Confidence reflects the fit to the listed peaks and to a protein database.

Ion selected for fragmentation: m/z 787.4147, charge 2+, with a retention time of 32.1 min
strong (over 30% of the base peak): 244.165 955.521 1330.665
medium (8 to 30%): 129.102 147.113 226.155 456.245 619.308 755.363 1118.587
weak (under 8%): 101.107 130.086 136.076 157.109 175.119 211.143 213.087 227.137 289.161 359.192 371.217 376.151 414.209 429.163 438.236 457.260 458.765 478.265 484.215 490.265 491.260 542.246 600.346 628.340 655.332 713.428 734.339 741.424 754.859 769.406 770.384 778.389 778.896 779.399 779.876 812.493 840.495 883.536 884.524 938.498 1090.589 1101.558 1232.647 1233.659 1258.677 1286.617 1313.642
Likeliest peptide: RQETILVDYPDPK (firm, 99%)
Calculated mass: 1572.8148 Da
Bonds covered: 9 of 12
Neutral mass: 1572.815 Da
Residues the ladder does not order: R1-E3, T4-I5
Fragment ions: 147.113 [y1], 244.165 [y2], 359.192 [y3], 456.245 [y4], 619.308 [y5], 734.339 [y6], 414.209 [b3], 628.340 [b5], 741.424 [b6], 371.217 [b6^2], 840.495 [b7], 955.521 [b8], 478.265 [b8^2], 1118.587 [b9], 1330.665 [b11], 129.102 [y1-H2O], 130.086 [y1-NH3], 226.155 [y2-H2O], 227.137 [y2-NH3], 438.236 [y4-H2O], 938.498 [b8-NH3], 1101.558 [b9-NH3], 1313.642 [b11-NH3], 600.346 [a5], 713.428 [a6], 812.493 [a7], 1090.589 [a9], 778.896 [prec-NH3^2], 213.087 [internal-PD], 376.151 [internal-DYP], 101.107 [Imm-K], 136.076 [Imm-Y], 779.399 [prec-NH3^2+i]

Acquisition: Recorded for this sample: run type: standard. Note that fragmentation was by HCD. The peptides are synthetic standards.